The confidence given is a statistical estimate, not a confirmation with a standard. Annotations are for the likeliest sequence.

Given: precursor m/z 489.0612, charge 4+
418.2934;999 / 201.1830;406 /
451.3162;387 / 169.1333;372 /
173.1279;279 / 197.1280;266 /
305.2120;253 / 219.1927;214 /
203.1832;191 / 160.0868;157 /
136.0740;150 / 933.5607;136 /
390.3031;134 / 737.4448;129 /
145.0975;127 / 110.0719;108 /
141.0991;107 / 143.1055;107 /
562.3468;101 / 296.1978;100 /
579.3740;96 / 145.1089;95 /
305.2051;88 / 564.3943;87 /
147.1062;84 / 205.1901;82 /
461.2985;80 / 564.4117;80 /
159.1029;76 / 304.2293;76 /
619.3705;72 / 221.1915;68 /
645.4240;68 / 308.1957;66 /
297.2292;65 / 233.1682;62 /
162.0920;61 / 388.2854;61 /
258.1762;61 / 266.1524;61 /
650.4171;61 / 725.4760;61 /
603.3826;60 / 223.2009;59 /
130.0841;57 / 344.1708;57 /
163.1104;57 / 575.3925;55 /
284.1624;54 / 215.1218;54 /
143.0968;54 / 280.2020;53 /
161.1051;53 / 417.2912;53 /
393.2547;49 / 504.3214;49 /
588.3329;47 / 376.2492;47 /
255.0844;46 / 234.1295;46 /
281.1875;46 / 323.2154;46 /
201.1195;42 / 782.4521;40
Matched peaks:
451.3162 y(1) +K(itraq8)
579.3740 y(2) +Q
650.4171 y(3) +A
737.4448 y(4) +S
933.5607 y(6) +PV
418.2934 b(1) +(itraq8)-L
725.4760 b(4) +PPI
562.3468 y(2)-NH3
390.3031 a(1)
296.1978 int(PVV)
308.1957 int(PPI)
603.3826 int(PPIPVV)
305.2120 whole tag
Peptide: (itraq8)-LPPIPVVPVSAQK(itraq8) (prob. 99%)
PTMs: an iTRAQ 8-plex tag on the N-terminus and an iTRAQ 8-plex tag on K13 | Formula: C78[13C]14H157N21[15N]2O22 | From protein: Mitochondrial import receptor subunit TOM34 (Tomm34, Q9CYG7) | Protein positions: 144-156 | Protein's organism: Mus musculus | Observed mass: 1952.216 Da

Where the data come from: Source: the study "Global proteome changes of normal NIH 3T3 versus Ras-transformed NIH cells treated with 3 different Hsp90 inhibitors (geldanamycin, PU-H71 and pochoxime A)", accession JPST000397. Source organism: Mus musculus. The enzyme used for digestion was trypsin. MS/MS acquired on TripleTOF 5600.